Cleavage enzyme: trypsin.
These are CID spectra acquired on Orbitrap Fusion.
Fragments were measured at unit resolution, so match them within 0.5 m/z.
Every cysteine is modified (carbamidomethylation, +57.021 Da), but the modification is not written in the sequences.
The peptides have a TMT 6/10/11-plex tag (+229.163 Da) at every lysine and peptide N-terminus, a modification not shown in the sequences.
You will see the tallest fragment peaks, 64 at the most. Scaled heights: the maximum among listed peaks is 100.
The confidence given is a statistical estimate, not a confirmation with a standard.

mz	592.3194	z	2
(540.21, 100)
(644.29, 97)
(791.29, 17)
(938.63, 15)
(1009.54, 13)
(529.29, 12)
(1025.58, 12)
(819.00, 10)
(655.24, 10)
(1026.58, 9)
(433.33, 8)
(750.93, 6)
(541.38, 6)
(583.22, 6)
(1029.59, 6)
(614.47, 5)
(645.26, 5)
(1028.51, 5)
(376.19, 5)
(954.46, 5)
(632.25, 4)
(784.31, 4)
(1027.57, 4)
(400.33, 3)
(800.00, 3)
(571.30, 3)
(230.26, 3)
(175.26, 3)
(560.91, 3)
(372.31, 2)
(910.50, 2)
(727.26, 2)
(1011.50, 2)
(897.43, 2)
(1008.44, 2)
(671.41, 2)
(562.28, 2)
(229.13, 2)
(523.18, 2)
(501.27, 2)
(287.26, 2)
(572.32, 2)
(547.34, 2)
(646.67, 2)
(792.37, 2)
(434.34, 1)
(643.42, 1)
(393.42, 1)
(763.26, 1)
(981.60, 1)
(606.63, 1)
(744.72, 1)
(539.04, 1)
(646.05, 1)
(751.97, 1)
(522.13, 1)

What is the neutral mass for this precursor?
Neutral mass: 1182.624 Da; formula: (m/z − 1.00728) × 2.

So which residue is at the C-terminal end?
R = arginine.

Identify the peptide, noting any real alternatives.
#1 GLEDFFAR, 99%

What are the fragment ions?
540.21 y4, 655.24 y5, 784.31 y6, 897.43 y7, 400.33 b2, 529.29 b3, 644.29 b4, 791.29 b5, 938.63 b6, 1009.54 b7, 376.19 y3-NH3, 372.31 a2, 910.50 a6, 541.38 y4 isotope, 645.26 b4 isotope, 792.37 b5 isotope